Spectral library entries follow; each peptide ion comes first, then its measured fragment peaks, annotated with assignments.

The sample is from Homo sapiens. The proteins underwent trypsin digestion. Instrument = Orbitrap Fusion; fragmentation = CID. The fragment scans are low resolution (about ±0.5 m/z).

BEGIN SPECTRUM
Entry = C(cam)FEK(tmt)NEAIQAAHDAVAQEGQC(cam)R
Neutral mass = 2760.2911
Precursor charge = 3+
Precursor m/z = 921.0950
# m/z (Th)|INTENSITY|Annotation
518.75|6.8|
520.21|14.2|y4
635.71|7.4|y11^2+
636.35|7.3|
649.24|10.3|y5
710.41|9.6|
742.16|6.8|
762.53|11.1|
777.16|13.7|y6
793.15|7.1|
805.30|10.7|
814.37|8.9|
815.12|10.7|b12^2+
815.79|13.7|
848.22|38.5|y7
849.28|15.6|y7 isotope
850.40|7.7|
854.24|6.7|
857.19|37.1|
862.84|32.9|y16^2+
863.80|7.9|
867.05|6.3|
868.35|8.6|
872.08|47.6|b13^2+
874.26|7.8|
876.60|7.6|
884.36|9.6|
885.68|22.4|
888.99|53.9|
890.88|13.7|
893.76|7.3|
894.56|9.1|
899.50|100.0|
902.69|7.1|
903.65|11.2|
907.41|9.3|
908.74|13.5|
909.64|13.1|
938.37|10.0|
947.05|14.5|y8
948.16|28.6|
956.57|10.0|
957.37|18.6|b15^2+
983.56|12.9|
992.44|12.2|
1018.19|34.3|y9
1019.13|12.4|y9 isotope
1036.09|7.1|
1056.66|11.1|
1107.14|12.3|
1108.16|9.9|
1112.12|10.3|
1121.01|9.9|
1133.26|20.1|y10
1134.26|20.3|
1202.20|6.2|
1220.17|11.3|
1221.20|7.0|
1270.30|18.6|y11
1271.32|14.3|y11 isotope
1293.71|6.2|
1341.39|7.3|y12
1490.72|11.6|
1491.67|10.6|
END SPECTRUM
Confidence: 0.90

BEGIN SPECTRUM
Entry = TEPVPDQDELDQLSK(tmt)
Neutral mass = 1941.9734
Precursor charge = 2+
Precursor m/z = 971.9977
# m/z (Th)|INTENSITY|Annotation
376.30|3.6|y1
409.31|1.7|
427.20|2.9|b4
456.19|2.0|
463.29|8.0|y2
576.40|3.7|y3
652.40|2.0|
698.21|1.4|
704.35|5.8|y4
750.00|5.9|
759.00|88.7|y11^2+
809.86|1.0|
813.19|2.4|
819.49|8.0|y5
847.90|2.6|y13-18^2+
849.23|3.0|
856.91|100.0|y13^2+
858.94|2.4|
861.69|1.0|
876.85|1.1|
882.12|1.1|
891.93|1.3|
894.18|2.3|
901.21|1.4|
911.44|1.5|
914.12|1.1|
918.78|1.0|
921.39|1.2|
927.04|1.3|
927.99|1.0|
931.00|2.4|
932.37|4.2|y6
933.40|2.3|y6 isotope
935.55|1.2|
936.74|1.9|
938.87|1.3|
939.78|1.8|
940.92|2.3|
942.10|1.4|
945.05|3.0|
946.98|1.8|
949.13|1.6|
950.57|4.3|
954.07|5.2|
957.08|9.3|
959.56|1.5|
1009.15|1.4|
1054.35|2.8|
1061.30|3.9|
1062.38|1.4|
1107.12|1.4|
1124.17|1.2|
1133.52|1.4|
1176.76|6.2|y8
1239.33|2.7|b11
1250.20|1.2|
1256.61|1.1|
1273.53|1.2|
1287.42|1.4|
1304.45|3.9|
1305.37|1.0|
1480.65|1.4|
1516.74|31.8|y11
1517.78|11.7|y11 isotope
END SPECTRUM
Confidence: 0.99